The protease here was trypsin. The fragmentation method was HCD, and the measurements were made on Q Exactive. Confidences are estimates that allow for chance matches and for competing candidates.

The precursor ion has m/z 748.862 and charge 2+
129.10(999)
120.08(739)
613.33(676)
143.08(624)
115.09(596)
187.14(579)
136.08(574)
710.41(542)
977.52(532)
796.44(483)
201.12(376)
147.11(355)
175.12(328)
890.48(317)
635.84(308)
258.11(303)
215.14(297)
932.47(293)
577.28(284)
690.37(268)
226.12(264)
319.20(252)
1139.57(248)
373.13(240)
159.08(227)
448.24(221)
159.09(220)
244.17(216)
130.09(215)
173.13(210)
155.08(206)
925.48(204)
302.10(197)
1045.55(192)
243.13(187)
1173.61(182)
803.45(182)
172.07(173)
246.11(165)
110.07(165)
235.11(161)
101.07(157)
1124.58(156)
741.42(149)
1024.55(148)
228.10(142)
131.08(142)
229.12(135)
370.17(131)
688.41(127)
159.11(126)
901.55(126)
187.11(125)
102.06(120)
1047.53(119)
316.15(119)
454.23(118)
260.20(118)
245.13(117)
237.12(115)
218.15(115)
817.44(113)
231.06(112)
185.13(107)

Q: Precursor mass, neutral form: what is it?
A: (m/z − 1.00728) × 2 = 1495.709 Da.

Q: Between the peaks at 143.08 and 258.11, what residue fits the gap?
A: The difference is 115.03, which corresponds to aspartate (D), residue mass 115.03.

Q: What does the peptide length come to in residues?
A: It has 14 residues.

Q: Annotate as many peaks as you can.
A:
- y1 +K, 147.11
- y2 +A, 218.15
- y3 +T, 319.20
- y4 +E, 448.24
- y5 +E, 577.28
- y6 +L, 690.37
- y7 +L, 803.45
- y8 +S, 890.48
- y9 +S, 977.52
- y10 +F, 1124.58
- b2 +AA, 143.08
- b3 +D, 258.11
- b4 +D, 373.13
- y1-H2O, 129.10
- y1-NH3, 130.09
- y2-NH3, 201.12
- a2, 115.09
- internal ADD, 302.10
- imm. E, 102.06
- imm. F, 120.08

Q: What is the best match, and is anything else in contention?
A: {"AADDFSSLLEETAK": "99%"}